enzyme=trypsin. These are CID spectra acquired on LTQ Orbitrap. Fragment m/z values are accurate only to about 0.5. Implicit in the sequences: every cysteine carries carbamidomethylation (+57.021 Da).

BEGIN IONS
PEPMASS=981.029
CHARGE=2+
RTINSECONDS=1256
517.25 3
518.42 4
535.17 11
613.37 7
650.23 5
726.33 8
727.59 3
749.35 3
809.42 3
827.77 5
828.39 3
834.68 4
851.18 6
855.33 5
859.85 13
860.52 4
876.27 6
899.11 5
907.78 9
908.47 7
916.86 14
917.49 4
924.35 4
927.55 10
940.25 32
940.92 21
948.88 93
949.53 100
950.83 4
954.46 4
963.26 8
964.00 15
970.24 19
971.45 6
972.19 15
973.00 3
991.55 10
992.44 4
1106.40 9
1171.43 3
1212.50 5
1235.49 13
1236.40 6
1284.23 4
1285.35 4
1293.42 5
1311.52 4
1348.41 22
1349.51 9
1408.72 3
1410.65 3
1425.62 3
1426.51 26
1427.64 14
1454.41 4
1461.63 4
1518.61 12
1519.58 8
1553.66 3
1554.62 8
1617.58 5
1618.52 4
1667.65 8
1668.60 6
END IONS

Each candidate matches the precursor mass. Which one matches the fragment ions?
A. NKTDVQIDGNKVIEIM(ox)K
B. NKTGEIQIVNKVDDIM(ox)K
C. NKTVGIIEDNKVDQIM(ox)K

C: NKTVGIIEDNKVDQIM(ox)K. Matched b and y ion counts: 11 for A, 9 for B and 24 for C.

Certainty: confident, 99%
Ions assigned:
y(4)-H2O: 517.25
y(4): 535.17
b(6): 613.37
y(5): 650.23
b(7): 726.33
y(6): 749.35
y(14)^2+: 809.42
b(8): 855.33
y(15)^2+: 859.85
b(16)^2+: 907.78
b(9): 970.24
precursor-H2O^2+: 972.19
y(8): 991.55
y(8) iso1: 992.44
y(9): 1106.40
b(11): 1212.50
y(10): 1235.49
y(10) iso1: 1236.40
b(12)-H2O: 1293.42
b(12): 1311.52
y(11): 1348.41
y(11) iso1: 1349.51
b(13)-H2O: 1408.72
b(13): 1426.51
b(13) iso1: 1427.64
y(12): 1461.63
y(13): 1518.61
y(13) iso1: 1519.58
b(14): 1554.62
y(14): 1617.58
y(14) iso1: 1618.52
b(15): 1667.65
b(15) iso1: 1668.60